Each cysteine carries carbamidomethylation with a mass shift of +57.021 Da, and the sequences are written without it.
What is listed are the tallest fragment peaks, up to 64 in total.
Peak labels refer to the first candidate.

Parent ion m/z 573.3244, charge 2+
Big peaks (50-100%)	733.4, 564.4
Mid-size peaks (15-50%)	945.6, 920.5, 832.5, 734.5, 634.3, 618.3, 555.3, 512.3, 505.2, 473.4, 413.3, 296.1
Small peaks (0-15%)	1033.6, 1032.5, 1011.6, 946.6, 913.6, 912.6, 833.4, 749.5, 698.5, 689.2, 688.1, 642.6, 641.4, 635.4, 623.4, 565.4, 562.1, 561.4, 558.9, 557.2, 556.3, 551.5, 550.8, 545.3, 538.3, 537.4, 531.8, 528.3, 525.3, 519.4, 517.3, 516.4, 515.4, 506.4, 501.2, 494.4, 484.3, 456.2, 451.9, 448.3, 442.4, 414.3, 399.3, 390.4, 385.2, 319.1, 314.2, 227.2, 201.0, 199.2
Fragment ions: b3-H2O at 296.1, b3 at 314.2, y3 at 319.1, a4 at 385.2, b4 at 413.3, b4 isotope at 414.3, y4 at 448.3, y9(2+) at 473.4, a5 at 484.3, b5-H2O at 494.4, y5 at 505.2, y5 isotope at 506.4, b5 at 512.3, precursor-H2O(2+) at 564.4, b6-H2O at 623.4, y6 at 634.3, y6 isotope at 635.4, b6 at 641.4, b6 isotope at 642.6, b7 at 698.5, y7 at 733.4, y7 isotope at 734.5, y8 at 832.5, y8 isotope at 833.4, y9 at 945.6, y9 isotope at 946.6, y10 at 1032.5
Leading candidate: LSLVVEGETAK (0.99)
Mods: none | Elemental formula: C50H88N12O18 | Monoisotopic mass: 1144.6340 Da | Precursor mass error: +0.3 ppm | Matched intensity: 66% | Bonds covered: 8 of 10 | Observed mass: 1144.634 Da

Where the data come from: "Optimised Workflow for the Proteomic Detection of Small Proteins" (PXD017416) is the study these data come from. Sample species: Bacillus subtilis subsp. subtilis str. 168. Sample details: strain: 168 trp+; material: cells (intracellular proteins); extract: Arg-C digest; method: LTQ Orbitrap Elite, CID. MS2 fragmentation method: CID. The fragment scans are low resolution (about ±0.5 m/z).